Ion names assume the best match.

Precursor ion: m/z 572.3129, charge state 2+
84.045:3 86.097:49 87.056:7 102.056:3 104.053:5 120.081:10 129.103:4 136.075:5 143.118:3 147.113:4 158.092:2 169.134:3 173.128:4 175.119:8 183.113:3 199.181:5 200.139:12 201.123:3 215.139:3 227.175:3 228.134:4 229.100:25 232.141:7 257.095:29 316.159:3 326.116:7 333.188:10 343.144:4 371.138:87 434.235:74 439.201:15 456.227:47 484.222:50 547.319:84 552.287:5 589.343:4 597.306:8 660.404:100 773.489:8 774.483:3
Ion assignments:
86.097,imm L/I
87.056,imm N
158.092,y1-NH3
175.119,y1
199.181,internal IL-CO
200.139,internal LN-CO
215.139,internal IT
227.175,internal IL
228.134,internal LN
229.100,a2
232.141,y2
257.095,b2
316.159,y3-NH3
333.188,y3
343.144,a3
371.138,b3
434.235,y4
456.227,a4
484.222,b4
547.319,y5
597.306,b5
660.404,y6
773.489,y7
Leading candidate: C(+39.99)LNILITTGR 75%
Measured neutral mass: 1142.611 Da

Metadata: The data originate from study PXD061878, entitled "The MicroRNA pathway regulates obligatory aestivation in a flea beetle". The sample was obtained from Psylliodes chrysocephalus. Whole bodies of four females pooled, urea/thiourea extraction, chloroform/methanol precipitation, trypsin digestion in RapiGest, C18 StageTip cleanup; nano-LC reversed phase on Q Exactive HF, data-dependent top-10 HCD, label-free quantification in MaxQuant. Experimental condition: material: whole body, adult females (pool of 4). Digestion: trypsin. Tandem mass spectra were obtained by HCD.